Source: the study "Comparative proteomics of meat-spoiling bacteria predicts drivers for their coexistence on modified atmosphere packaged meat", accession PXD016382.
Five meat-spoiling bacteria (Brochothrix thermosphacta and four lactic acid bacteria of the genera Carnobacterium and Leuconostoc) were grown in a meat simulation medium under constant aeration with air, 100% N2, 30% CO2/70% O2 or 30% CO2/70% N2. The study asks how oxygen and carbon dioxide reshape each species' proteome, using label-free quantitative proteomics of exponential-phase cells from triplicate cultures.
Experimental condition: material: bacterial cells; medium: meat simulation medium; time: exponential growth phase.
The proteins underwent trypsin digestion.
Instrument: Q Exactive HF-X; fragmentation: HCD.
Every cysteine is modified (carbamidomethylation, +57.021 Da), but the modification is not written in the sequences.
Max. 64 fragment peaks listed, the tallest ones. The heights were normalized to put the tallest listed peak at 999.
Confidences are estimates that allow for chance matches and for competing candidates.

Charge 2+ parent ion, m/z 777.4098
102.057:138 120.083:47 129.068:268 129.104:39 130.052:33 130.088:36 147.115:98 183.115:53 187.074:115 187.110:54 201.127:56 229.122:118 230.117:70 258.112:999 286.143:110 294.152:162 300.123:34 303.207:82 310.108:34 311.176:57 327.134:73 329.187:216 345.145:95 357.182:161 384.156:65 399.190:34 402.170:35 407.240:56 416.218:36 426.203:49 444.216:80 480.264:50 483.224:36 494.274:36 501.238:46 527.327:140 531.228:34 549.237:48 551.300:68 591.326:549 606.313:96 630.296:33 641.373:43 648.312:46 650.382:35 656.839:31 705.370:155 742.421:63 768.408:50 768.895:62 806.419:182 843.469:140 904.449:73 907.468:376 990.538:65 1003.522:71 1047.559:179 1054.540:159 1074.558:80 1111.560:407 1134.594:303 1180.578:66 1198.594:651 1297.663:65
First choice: LGATHAVNSGEVDGVK
Probability correct: 0.90
Close rivals: none
Modified residues: none | Precursor mass error: +13.2 ppm | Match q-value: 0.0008 | Source protein: Butanediol dehydrogenase (bdhA, A0A1D2L4Z9) | Residues whose order the peaks leave open: L1-A3, N8-D13, G14-V15
Identified fragments: {"102.06": "immonium E", "129.10": "y1-H2O", "130.09": "y1-NH3", "147.12": "y1", "303.21": "y3", "444.22": "y9-NH3²⁺", "480.26": "b5", "551.30": "b6", "606.31": "y12²⁺", "656.84": "y13²⁺", "768.41": "precursor-H2O²⁺", "768.90": "precursor-NH3²⁺", "904.45": "y9", "1003.52": "y10", "1074.56": "y11"}